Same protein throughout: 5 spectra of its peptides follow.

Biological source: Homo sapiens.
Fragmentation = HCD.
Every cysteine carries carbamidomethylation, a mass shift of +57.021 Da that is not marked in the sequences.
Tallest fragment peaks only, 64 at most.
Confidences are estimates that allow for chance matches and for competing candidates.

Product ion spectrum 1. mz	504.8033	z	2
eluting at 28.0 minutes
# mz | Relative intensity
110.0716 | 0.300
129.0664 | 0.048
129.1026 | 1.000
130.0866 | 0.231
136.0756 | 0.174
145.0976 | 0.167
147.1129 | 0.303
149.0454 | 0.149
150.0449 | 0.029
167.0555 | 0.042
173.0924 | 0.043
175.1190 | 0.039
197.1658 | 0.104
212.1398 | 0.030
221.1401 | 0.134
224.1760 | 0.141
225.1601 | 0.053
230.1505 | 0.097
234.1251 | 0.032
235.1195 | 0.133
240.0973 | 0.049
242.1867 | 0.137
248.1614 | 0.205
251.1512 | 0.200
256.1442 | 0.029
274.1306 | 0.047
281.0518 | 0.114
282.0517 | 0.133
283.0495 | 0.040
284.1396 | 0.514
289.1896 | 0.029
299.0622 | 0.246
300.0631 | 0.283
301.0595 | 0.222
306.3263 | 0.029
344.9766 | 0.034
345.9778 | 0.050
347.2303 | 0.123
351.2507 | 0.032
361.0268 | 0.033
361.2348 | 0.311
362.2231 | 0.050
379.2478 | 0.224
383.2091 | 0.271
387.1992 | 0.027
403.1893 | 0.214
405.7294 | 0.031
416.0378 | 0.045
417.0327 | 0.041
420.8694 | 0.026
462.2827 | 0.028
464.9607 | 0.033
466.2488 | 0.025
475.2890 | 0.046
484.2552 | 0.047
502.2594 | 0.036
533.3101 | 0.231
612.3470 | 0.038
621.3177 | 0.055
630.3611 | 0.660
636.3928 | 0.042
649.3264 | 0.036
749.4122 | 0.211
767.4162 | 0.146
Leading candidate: KLHPWVTK, probability 0.99
Marked peaks:
* 129.1026 = y1-18
* 630.3611 = y5
* 284.1396 = PW internal
* 361.2348 = b3-18
* 147.1129 = y1
* 110.0716 = H immonium
* 383.2091 = PWV internal
* 130.0866 = y1-17
* 533.3101 = y4
* 379.2478 = b3
* 749.4122 = y6-18
* 248.1614 = y2
* 251.1512 = LH internal
* 767.4162 = y6
* 224.1760 = b2-18
* 242.1867 = b2
* 235.1195 = HP internal
* 347.2303 = y3
* 230.1505 = y2-18
* 225.1601 = b2-17
* 362.2231 = b3-17
* 484.2552 = PWVT internal
* 612.3470 = y5-18
* 351.2507 = a3
* 256.1442 = PW-28 internal

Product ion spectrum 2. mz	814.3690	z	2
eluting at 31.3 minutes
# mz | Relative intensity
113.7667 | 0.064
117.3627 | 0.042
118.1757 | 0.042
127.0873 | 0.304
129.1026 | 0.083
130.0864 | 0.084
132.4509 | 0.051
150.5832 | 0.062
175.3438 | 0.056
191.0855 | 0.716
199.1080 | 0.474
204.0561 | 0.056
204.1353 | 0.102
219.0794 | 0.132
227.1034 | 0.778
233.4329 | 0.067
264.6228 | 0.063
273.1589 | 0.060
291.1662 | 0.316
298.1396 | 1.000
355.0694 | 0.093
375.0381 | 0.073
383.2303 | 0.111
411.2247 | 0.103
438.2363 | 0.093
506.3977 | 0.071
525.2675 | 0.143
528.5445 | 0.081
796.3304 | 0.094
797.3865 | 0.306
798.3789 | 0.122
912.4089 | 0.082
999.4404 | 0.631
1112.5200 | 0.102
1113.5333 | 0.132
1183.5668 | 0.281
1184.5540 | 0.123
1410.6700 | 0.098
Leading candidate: M[Oxidation]APEAISDSGQSFSGK, probability 0.99
Marked peaks:
* 298.1396 = APE internal
* 227.1034 = PE internal
* 191.0855 = a2
* 999.4404 = y10
* 199.1080 = PE-28 internal
* 291.1662 = y3
* 797.3865 = y8
* 1183.5668 = y12
* 525.2675 = y5
* 219.0794 = b2
* 411.2247 = PEAI internal
* 204.1353 = y2
* 1112.5200 = y11
* 438.2363 = y4
* 130.0864 = y1-17
* 129.1026 = y1-18
* 912.4089 = y9
* 273.1589 = y3-18

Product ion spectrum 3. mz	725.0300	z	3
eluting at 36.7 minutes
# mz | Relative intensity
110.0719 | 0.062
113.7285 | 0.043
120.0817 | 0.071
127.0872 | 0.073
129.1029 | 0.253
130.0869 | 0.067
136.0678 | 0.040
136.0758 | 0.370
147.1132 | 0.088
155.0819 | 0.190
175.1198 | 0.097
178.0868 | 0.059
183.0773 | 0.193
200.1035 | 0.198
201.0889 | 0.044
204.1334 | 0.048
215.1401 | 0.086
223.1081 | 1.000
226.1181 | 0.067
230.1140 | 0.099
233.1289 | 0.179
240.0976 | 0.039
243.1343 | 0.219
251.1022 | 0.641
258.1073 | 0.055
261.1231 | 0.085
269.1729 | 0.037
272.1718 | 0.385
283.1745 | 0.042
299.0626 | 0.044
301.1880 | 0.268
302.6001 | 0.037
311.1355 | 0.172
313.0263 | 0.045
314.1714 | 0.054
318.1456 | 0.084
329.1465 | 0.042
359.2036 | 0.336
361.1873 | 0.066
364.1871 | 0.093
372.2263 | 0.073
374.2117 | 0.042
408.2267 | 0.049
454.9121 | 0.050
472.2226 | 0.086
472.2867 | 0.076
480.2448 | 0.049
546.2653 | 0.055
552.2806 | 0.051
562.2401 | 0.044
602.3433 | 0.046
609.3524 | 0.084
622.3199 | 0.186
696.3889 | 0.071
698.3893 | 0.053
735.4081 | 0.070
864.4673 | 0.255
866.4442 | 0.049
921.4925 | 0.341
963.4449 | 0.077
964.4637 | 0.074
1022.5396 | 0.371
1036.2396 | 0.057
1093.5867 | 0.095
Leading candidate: SYLEAQAGPYATGPASHISPR, probability 0.99
Marked peaks:
* 223.1081 = a2
* 251.1022 = b2
* 272.1718 = y2
* 1022.5396 = y10
* 136.0758 = Y immonium
* 921.4925 = y9
* 359.2036 = y3
* 864.4673 = y8
* 243.1343 = LE internal
* 200.1035 = AQ internal
* 183.0773 = EA-18 internal
* 155.0819 = GP internal
* 233.1289 = PY-28 internal
* 311.1355 = EAQ-18 internal
* 230.1140 = ATG internal
* 175.1198 = y1
* 1093.5867 = y11
* 364.1871 = b3
* 215.1401 = LE-28 internal
* 261.1231 = PY internal
* 318.1456 = GPY internal
* 609.3524 = y5
* 472.2867 = y4
* 127.0872 = GP-28 internal
* 696.3889 = y6
* 226.1181 = AGP internal
* 110.0719 = H immonium
* 546.2653 = b5-18
* 314.1714 = LEA internal
* 201.0889 = EA internal
* 329.1465 = EAQ internal

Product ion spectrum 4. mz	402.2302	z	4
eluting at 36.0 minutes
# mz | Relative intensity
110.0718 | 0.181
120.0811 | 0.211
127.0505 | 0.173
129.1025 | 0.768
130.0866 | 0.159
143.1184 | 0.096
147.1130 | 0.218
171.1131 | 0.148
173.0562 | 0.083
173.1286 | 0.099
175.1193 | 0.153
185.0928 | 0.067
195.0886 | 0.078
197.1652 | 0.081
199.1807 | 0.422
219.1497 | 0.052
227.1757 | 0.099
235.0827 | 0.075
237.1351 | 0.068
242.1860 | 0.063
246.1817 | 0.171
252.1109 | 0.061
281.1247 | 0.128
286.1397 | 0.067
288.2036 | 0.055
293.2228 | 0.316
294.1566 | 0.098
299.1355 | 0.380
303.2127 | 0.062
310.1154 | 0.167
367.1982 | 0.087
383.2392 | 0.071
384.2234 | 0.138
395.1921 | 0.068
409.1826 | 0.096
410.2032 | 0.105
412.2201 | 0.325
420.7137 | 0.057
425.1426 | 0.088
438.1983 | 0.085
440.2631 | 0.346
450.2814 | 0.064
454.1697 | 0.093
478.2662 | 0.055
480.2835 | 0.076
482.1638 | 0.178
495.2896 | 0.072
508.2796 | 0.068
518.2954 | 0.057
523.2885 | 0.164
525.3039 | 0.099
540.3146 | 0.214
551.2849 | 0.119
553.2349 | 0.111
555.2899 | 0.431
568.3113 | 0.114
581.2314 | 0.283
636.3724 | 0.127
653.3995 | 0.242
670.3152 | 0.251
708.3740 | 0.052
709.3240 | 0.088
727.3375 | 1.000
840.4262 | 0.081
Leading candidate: IKPSNLLLGDDGHVK, probability 0.99
Marked peaks:
* 727.3375 = y7
* 129.1025 = y1-18
* 555.2899 = y5
* 299.1355 = PSN internal
* 440.2631 = y4
* 412.2201 = PSNL internal
* 670.3152 = y6
* 653.3995 = b6
* 147.1130 = y1
* 540.3146 = b5
* 110.0718 = H immonium
* 246.1817 = y2
* 310.1154 = DGH internal
* 523.2885 = b5-17
* 130.0866 = y1-17
* 281.1247 = PSN-18 internal
* 636.3724 = b6-17
* 525.3039 = PSNLL internal
* 294.1566 = GHV internal
* 409.1826 = DGHV internal
* 425.1426 = DDGH internal
* 709.3240 = y7-18
* 840.4262 = y8
* 383.2392 = y3
* 286.1397 = LGD internal
* 242.1860 = b2
* 420.7137 = y8^2+

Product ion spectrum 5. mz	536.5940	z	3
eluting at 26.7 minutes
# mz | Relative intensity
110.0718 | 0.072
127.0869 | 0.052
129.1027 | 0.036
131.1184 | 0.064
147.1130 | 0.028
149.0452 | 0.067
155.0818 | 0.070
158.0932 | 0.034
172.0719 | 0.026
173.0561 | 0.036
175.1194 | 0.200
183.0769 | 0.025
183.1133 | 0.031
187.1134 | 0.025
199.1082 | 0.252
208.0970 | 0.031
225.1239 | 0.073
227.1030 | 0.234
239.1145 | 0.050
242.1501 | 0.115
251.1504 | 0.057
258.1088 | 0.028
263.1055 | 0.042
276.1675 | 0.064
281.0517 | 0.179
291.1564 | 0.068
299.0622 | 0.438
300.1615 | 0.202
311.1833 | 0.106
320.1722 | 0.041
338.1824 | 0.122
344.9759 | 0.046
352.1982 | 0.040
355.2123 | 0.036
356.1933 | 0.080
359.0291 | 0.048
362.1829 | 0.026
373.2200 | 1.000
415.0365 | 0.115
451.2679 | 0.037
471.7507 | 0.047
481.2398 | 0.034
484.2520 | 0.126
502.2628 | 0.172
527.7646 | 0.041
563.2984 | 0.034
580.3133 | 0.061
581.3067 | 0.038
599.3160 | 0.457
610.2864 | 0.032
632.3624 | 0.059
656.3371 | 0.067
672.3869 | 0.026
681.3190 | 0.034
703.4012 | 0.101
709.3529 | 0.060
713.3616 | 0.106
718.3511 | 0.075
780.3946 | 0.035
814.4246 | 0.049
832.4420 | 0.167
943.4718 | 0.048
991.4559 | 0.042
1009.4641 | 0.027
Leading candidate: VTHLEEADGGPEPTR, probability 0.99
Marked peaks:
* 373.2200 = y3
* 599.3160 = y5
* 199.1082 = PT internal
* 227.1030 = PE internal
* 300.1615 = y5^2+
* 175.1194 = y1
* 502.2628 = y4
* 484.2520 = y4-18
* 338.1824 = b3
* 713.3616 = y7
* 356.1933 = y3-17
* 110.0718 = H immonium
* 155.0818 = GP internal
* 291.1564 = y5-18^2+
* 656.3371 = y6
* 276.1675 = y2
* 580.3133 = b5
* 709.3529 = b6
* 251.1504 = HL internal
* 127.0869 = GP-28 internal
* 239.1145 = TH internal
* 991.4559 = b10-18
* 320.1722 = b3-18
* 352.1982 = THL internal
* 581.3067 = y5-18
* 451.2679 = b4
* 355.2123 = y3-18
* 173.0561 = DG internal
* 780.3946 = b7
* 158.0932 = y1-17
* 481.2398 = THLE internal
* 183.1133 = b2-18
* 1009.4641 = b10
* 187.1134 = y3^2+

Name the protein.
Calcium/calmodulin-dependent protein kinase kinase 1 (CAMKK1, Q8N5S9).

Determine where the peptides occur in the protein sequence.
VTHLEEADGGPEPTR (25-39), SYLEAQAGPYATGPASHISPR (82-102), IKPSNLLLGDDGHVK (276-290), MAPEAISDSGQSFSGK (317-332), KLHPWVTK (404-411).

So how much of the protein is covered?
They cover 15% of the protein, 75 of its 505 residues.